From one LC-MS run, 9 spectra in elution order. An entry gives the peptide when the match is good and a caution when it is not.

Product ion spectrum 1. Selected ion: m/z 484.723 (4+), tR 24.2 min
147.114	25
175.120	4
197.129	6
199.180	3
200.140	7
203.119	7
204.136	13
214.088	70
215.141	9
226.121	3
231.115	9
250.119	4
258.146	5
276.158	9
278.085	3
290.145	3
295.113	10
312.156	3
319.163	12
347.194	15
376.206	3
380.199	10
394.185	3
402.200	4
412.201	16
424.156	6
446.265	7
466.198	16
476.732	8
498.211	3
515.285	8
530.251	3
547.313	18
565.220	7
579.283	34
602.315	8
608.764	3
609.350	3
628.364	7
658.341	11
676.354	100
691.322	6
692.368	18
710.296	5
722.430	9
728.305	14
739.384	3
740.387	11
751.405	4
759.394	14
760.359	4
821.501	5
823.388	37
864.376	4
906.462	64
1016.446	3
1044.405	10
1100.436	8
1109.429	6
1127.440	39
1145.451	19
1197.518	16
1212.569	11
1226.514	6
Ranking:
#1 KC[+57.0215]HTC[+57.0215]QN[+0.9840]GGTVILM[+15.9949]DGK 80%
#2 KC[+57.0215]HTC[+57.0215]Q[+0.9840]NGGTVILM[+15.9949]DGK 5%
#3 other 15%
From protein: Complement component C9 (C9, P02748)
Protein positions: 509-525
Marked peaks, assuming the first: 147.114: y1, 204.136: y2, 258.146: y5-CH4SO++, 290.145: y5++, 319.163: y3, 402.200: y4-CH4SO, 466.198: y4, 515.285: y5-CH4SO, 579.283: y5, 692.368: y6, 1044.405: b9, 1127.440: b10-H2O, 1145.451: b10, 1226.514: b11-H2O

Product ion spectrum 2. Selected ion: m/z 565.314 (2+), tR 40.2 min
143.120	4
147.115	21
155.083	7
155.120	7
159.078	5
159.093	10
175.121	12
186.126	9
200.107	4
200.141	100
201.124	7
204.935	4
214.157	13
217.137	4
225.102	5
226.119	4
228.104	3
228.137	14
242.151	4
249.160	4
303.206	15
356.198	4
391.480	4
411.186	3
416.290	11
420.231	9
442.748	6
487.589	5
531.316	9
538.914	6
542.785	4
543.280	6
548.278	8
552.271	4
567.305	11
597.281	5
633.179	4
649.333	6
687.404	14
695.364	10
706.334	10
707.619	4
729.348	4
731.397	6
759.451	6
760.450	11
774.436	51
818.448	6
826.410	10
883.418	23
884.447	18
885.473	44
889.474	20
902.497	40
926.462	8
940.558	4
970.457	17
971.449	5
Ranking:
#1 [+57.0215]-GLQSGVDIGVK 70%
#2 other 30%
Marked peaks: 147.115: y1, 200.141: a2, 214.157: int(LQ-CO), 228.137: b2, 242.151: int(LQ), 303.206: y3, 356.198: b3, 416.290: y4, 442.748: y9-H2O++, 531.316: y5, 687.404: y7, 774.436: y8, 884.447: b9, 885.473: y9-NH3, 902.497: y9

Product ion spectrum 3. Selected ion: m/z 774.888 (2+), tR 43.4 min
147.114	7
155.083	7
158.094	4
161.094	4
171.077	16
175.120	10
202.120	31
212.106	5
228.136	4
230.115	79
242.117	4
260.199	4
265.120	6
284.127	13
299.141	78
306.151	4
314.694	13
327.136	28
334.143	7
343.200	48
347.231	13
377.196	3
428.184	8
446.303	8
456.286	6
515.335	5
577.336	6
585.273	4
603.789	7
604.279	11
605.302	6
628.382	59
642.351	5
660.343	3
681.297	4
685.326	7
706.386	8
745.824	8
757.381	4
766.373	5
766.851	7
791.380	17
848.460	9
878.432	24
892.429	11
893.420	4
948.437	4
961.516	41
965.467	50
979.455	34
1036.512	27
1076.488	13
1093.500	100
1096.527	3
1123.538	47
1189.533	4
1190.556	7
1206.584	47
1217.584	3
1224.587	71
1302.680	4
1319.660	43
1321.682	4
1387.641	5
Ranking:
#1 [+57.0215]-TALINSTGEEVAMR 60%
#2 other 40%
Marked peaks: 158.094: y1-NH3, 175.120: y1, 202.120: a2, 212.106: b2-H2O, 228.136: int(IN), 230.115: b2, 343.200: b3, 377.196: y3, 456.286: b4, 603.789: y11++, 605.302: y5, 660.343: y12++, 766.373: parent-NH3++, 791.380: y7, 892.429: y8, 979.455: y9, 1076.488: y10-NH3, 1093.500: y10, 1189.533: y11-NH3, 1206.584: y11, 1319.660: y12

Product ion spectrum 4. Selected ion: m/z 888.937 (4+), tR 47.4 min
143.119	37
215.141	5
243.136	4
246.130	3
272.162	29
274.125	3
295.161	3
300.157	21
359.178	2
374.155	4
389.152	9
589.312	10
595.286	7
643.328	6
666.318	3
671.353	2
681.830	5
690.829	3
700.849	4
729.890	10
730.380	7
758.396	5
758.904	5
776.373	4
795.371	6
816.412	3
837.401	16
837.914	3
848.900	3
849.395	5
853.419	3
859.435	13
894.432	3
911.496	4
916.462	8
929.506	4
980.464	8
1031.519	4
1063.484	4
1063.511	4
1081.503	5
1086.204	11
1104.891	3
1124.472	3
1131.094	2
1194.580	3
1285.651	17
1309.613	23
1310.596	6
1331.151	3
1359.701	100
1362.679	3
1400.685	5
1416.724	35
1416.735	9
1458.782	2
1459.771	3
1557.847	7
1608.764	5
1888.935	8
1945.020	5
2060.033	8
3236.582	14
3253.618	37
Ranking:
#1 [+57.0215]-IEPSSSHVAEGQTLDLNC[+57.0215]VVPGQAHAQVTWHK 35%
#2 other 65%
Marked peaks: 143.119: a1, 215.141: int(TL), 272.162: a2, 300.157: b2, 359.178: int(C[+57.0215]VV), 374.155: int(NC[+57.0215]V), 595.286: int(PSSSHV), 671.353: y12-H2O++, 681.830: b13-H2O++, 690.829: b13++, 729.890: y13++, 795.371: b7, 859.435: y15++, 894.432: b8, 916.462: y16++, 1285.651: y23-H2O++, 1359.701: y12, 1458.782: y13, 1557.847: y14, 1608.764: b15, 1945.020: y17, 2060.033: y18, 3236.582: y30-NH3, 3253.618: y30

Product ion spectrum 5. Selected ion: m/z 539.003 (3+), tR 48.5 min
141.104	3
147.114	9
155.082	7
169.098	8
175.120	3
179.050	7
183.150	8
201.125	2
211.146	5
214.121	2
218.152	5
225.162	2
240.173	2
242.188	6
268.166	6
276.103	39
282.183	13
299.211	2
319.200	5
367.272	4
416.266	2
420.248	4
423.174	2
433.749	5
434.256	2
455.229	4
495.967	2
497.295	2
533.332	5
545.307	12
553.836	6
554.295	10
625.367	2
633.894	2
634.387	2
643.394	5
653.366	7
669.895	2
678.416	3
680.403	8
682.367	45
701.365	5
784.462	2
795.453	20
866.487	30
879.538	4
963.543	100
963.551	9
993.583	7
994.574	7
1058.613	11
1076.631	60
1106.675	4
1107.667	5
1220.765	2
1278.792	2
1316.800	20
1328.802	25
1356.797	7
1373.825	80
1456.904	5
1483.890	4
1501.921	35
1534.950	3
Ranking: no peptide assigned

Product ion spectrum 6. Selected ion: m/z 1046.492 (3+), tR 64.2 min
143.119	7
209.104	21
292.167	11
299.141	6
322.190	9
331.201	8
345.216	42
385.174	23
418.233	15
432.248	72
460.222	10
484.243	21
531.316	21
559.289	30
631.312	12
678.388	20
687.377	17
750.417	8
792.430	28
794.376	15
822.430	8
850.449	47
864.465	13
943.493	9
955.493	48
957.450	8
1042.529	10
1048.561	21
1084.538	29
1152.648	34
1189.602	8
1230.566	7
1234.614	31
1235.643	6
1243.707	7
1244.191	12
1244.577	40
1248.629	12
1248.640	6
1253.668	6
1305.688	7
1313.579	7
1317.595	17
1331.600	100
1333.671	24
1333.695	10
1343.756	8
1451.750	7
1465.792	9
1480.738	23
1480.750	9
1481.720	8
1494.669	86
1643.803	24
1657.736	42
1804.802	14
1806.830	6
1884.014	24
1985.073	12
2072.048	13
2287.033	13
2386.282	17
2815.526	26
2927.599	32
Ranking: unidentified

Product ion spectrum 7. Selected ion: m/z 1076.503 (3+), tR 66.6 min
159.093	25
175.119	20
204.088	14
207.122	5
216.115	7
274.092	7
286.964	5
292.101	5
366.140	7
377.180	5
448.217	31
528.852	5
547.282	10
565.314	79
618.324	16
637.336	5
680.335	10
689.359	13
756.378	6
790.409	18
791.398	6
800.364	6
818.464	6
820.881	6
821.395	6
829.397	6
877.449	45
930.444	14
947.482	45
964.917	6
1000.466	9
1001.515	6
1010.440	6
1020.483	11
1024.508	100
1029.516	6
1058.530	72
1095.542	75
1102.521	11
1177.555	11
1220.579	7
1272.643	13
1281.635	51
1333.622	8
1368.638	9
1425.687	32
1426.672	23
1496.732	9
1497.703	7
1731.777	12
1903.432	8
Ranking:
#1 [+57.0215]-WPNLIHEPLDQGNC[+57.0215]AGSWAFSTAAVASDR 40%
#2 WPNLIH[+57.0215]EPLDQGNC[+57.0215]AGSWAFSTAAVASDR 20%
#3 other 40%
Marked peaks, assuming the first: 159.093: Imm-W, 175.119: y1, 216.115: a1, 377.180: y3, 448.217: y4, 547.282: y5, 618.324: y6, 689.359: y7, 790.409: y8, 877.449: y9, 930.444: b16++, 947.482: b7, 1024.508: y10, 1095.542: y11, 1102.521: b19++, 1272.643: b10, 1281.635: y12, 1368.638: y13, 1425.687: y14, 1496.732: y15, 1731.777: b14

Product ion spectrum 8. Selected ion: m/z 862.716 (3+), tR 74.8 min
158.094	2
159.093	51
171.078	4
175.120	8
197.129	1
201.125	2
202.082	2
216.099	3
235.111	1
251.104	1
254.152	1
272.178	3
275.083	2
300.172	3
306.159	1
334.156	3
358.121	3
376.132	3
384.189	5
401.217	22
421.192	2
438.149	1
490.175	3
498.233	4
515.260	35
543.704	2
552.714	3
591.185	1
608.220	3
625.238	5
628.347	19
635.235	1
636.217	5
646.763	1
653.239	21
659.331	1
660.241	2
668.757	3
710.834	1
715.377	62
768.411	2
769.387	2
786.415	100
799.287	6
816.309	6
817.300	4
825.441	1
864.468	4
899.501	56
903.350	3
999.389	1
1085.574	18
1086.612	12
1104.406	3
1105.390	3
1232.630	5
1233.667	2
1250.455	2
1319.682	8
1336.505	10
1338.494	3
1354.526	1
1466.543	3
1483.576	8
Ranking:
#1 [+57.0215]-GTC[+57.0215]NYYSNSYSFWLASLNPER 60%
#2 other 40%
Marked peaks: 158.094: y1-NH3, 159.093: Imm-W, 175.120: y1, 201.125: int(SL), 202.082: int(SN), 216.099: b2, 235.111: int(SF), 251.104: int(YS), 272.178: int(WL-CO), 275.083: int(C[+57.0215]N), 300.172: int(WL), 306.159: y5-NH3++, 334.156: int(FW), 358.121: b3-H2O, 376.132: b3, 384.189: y3-NH3, 401.217: y3, 421.192: int(SFW), 438.149: int(C[+57.0215]NY), 490.175: b4, 498.233: y4-NH3, 515.260: y4, 628.347: y5, 635.235: b5-H2O, 636.217: b5-NH3, 653.239: b5, 715.377: y6, 768.411: y7-H2O, 769.387: y7-NH3, 786.415: y7, 816.309: b6, 899.501: y8, 1085.574: y9, 1104.406: b9, 1250.455: b10-NH3, 1319.682: y11, 1336.505: b11-H2O, 1483.576: b12-H2O

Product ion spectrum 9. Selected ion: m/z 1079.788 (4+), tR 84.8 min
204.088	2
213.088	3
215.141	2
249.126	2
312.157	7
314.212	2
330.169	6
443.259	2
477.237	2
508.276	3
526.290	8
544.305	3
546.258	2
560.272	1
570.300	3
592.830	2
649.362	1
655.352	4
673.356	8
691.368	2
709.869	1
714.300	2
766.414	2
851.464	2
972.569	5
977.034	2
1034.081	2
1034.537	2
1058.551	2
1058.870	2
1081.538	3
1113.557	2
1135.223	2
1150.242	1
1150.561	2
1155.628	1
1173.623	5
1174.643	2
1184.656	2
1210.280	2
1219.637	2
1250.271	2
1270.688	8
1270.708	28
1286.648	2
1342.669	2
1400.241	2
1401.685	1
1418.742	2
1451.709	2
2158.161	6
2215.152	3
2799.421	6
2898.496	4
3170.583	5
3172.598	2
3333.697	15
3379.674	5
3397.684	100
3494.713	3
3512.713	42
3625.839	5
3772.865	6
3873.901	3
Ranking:
#1 ETVLTFIDPEGSEVDM[+15.9949]VEEIDHIGIISFPDFK[+14.0157]IPSNPR 30%
#2 ETVLTFIDP[+15.9949]EGSEVDMVEEIDHIGIISFPDFK[+14.0157]IPSNPR 5%
#3 other 65%
Marked peaks, assuming the first: 213.088: b2-H2O, 215.141: int(LT), 249.126: int(TF), 312.157: b3-H2O, 314.212: int(TVL), 330.169: b3, 443.259: b4, 477.237: int(TFID), 526.290: b5-H2O, 544.305: b5, 570.300: y5, 592.830: y10++, 673.356: b6-H2O, 691.368: b6, 709.869: y12++, 766.414: y13++, 851.464: y15++, 972.569: y8, 1034.081: y18++, 1184.656: y10, 1219.637: y21++, 1342.669: y23++, 1400.241: y24++, 1418.742: y12, 2799.421: y24, 2898.496: y25, 3333.697: y30-CH4SO, 3379.674: y30-H2O, 3397.684: y30, 3494.713: y31-H2O, 3512.713: y31, 3625.839: y32, 3772.865: y33, 3873.901: y34

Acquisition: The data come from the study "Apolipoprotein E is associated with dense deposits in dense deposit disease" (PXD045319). Origin (species): Homo sapiens. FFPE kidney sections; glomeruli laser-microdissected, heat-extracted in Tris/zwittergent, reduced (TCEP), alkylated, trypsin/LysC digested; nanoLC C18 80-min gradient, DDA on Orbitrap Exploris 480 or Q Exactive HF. Experimental condition: material: laser-microdissected glomeruli (FFPE kidney biopsy); clinical group: C3 glomerulonephritis. Enzyme used for proteolysis: trypsin.